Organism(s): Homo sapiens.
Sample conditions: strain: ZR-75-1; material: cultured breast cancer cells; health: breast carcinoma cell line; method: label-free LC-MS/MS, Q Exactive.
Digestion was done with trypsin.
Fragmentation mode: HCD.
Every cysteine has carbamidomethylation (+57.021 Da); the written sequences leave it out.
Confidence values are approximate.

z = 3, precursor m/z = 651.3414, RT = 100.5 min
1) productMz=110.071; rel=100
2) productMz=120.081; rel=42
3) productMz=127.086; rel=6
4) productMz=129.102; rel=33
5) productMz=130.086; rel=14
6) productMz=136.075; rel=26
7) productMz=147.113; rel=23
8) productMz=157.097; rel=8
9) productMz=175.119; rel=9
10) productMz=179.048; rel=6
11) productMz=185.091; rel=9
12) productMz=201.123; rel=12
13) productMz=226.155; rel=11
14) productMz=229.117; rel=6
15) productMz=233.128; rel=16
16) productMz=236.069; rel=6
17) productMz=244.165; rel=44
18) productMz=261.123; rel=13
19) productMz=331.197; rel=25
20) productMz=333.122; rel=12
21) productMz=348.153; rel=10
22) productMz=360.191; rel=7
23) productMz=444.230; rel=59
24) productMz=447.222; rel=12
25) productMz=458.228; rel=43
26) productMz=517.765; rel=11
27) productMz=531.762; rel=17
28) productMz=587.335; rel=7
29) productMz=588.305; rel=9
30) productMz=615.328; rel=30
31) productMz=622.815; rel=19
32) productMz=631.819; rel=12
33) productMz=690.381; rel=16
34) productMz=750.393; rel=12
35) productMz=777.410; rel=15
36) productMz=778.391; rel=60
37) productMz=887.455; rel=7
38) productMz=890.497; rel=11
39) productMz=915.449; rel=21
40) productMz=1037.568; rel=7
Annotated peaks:
y1: 147.113
y2: 244.165
y3: 331.197
y6: 690.381
y7: 777.410
y8: 890.497
y9: 1037.568
b5: 615.328
b6: 778.391
b7: 915.449
b7++: 458.228
b8++: 531.762
b9++: 588.305
b10++: 631.819
y1-H2O: 129.102
y1-NH3: 130.086
y2-H2O: 226.155
y3-H2O++: 157.097
b10-H2O++: 622.815
a5: 587.335
a6: 750.393
a7: 887.455
internal SP: 185.091
internal LS: 201.123
internal VE: 229.117
internal PY-CO: 233.128
internal PY: 261.123
internal SPY: 348.153
internal PYV: 360.191
internal SPYV: 447.222
H immonium: 110.071
F immonium: 120.081
Y immonium: 136.075
Top hit: VMRVEYHFLSPYVSPK
Confidence in the match: 0.99
PTMs: none
Calculated monoisotopic mass: 1951.0026 Da
Cleavages seen: 9 of 15
Source protein: Transferrin receptor protein 1 (TFRC, P02786)
Residues: 678-693
Organism: Homo sapiens
Observed mass: 1951.002 Da
Order taken from the database: V1-E5, P11-V13